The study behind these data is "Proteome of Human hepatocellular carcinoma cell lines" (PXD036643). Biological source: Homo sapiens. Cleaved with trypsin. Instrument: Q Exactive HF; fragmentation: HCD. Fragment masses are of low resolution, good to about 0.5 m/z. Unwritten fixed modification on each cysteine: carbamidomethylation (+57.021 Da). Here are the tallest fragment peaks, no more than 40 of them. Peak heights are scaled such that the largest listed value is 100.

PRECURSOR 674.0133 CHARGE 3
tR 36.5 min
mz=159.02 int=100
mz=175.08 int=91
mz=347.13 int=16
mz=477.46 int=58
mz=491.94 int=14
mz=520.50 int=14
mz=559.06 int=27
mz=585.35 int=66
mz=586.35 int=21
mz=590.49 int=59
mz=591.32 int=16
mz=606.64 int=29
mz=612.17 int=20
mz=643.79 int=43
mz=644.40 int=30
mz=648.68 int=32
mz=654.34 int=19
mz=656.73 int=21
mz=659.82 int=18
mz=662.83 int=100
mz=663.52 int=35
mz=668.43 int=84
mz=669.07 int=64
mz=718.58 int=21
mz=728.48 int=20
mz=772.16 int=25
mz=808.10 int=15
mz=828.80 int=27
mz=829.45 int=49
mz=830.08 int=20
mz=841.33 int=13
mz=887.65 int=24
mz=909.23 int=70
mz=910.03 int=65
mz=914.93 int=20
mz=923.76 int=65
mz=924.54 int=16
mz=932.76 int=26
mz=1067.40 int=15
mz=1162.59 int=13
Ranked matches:
1. WCNSHRPELVRPALER 0.85
Mods: only the fixed ones | Elemental formula: C87H138N30O24S | Precursor error: -2.0 ppm | Share of listed intensity explained: 44% | Cleavages seen: 7 of 15 | Organism: Homo sapiens
Assignments: [(159.02, "imm W"), (175.08, "y1"), (585.35, "y5"), (923.76, "b15(2+)"), (590.49, "y10(2+)"), (477.46, "y8(2+)"), (828.80, "y14-18(2+) or y14-17(2+)"), (559.06, "y14(3+)"), (586.35, "y5+i"), (718.58, "b11(2+)"), (914.93, "b15-17(2+) or b15-18(2+)"), (612.17, "y15(3+)"), (347.13, "b2"), (1067.40, "b8"), (491.94, "y12(3+)"), (841.33, "b6"), (1162.59, "b9-18 or y10-17")]